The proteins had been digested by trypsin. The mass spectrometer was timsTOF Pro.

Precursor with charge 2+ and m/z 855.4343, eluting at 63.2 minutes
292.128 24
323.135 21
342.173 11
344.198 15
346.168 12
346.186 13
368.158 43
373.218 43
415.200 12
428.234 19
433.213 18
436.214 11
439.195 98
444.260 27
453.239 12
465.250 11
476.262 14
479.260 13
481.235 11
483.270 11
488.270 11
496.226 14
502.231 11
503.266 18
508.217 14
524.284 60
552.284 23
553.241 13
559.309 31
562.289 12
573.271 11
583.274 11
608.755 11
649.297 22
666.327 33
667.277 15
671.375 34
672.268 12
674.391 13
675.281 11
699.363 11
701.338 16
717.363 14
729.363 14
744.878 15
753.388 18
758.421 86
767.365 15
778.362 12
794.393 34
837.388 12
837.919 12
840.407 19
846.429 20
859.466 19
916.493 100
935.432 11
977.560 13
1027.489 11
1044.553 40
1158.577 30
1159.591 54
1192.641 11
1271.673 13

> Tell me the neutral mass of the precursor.
Computed: 1708.854 Da. Method: (m/z − 1.00728) × 2.

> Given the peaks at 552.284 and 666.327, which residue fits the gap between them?
Measured gap 114.043 versus residue mass 114.043: a match to asparagine (N).

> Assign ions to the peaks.
m/z 373.22: y3
m/z 444.26: y4
m/z 671.38: y6
m/z 758.42: y7
m/z 859.47: y8
m/z 916.49: y9
m/z 1044.55: y10
m/z 1158.58: y11
m/z 1271.67: y12
m/z 753.39: y14(2+)
m/z 368.16: b3
m/z 439.20: b4
m/z 552.28: b5
m/z 666.33: b6
m/z 794.39: b7
m/z 744.88: y14-NH3(2+)
m/z 649.30: b6-NH3
m/z 935.43: b9-NH3
m/z 846.43: prec-H2O(2+)
m/z 292.13: GYA internal

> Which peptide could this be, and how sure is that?
FGYALNQGTSINAPTR
Probability: 99%

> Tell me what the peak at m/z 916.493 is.
m/z 916.493 is labelled y9, which refers to the last 9 residues (GTSINAPTR), charge 1+.

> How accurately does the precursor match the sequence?
+0.4 ppm, based on a calculated m/z of 855.4339.

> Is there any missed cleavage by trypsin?
None present.

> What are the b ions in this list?
b3, b4, b5, b6 and b7.